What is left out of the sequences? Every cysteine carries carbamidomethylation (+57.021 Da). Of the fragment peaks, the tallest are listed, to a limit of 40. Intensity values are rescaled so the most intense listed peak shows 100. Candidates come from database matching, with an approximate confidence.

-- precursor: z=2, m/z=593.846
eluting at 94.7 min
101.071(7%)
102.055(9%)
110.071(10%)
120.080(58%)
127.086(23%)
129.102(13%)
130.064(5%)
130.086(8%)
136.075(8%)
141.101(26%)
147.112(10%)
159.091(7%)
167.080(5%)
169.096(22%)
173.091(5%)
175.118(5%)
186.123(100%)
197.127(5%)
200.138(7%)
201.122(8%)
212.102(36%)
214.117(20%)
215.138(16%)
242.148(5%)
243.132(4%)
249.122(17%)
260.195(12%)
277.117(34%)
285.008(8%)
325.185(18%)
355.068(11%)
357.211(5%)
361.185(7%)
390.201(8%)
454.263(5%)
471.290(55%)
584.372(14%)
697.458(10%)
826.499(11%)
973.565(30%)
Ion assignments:
* 102.055 = immonium E
* 120.080 = immonium F
* 129.102 = y1-H2O
* 130.086 = y1-NH3
* 147.112 = y1
* 186.123 = a2
* 212.102 = internal PN
* 214.117 = b2
* 215.138 = internal EI-CO
* 243.132 = internal EI
* 249.122 = internal FE-CO
* 260.195 = y2
* 277.117 = internal FE
* 325.185 = internal LPN
* 357.211 = y3-NH3
* 361.185 = b3
* 390.201 = internal FEI
* 454.263 = y4-NH3
* 471.290 = y4
* 584.372 = y5
* 697.458 = y6
* 826.499 = y7
* 973.565 = y8
First choice: NVFEILPNLK (very strong)
PTMs: none; Formula: C56H91N13O15; Monoisotopic mass: 1185.6758 Da; Matched intensity: 75%; Bond coverage: 7 of 9; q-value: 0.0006; From protein: Bm5853 (Bm5853, A0A1I9GDI3); Residues: 160-169; Order not shown by the fragments: N1-V2, P7-N8

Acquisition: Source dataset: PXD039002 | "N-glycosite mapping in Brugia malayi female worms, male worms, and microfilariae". The sample analysed here came from Brugia malayi. Recorded for this sample: material: microfilariae; time: microfilariae; treatment: PNGase F deglycosylation in 18O water; extract: total tryptic peptides (no enrichment). Protease used: trypsin. The measurements used Q Exactive as the mass spectrometer and HCD for fragmentation.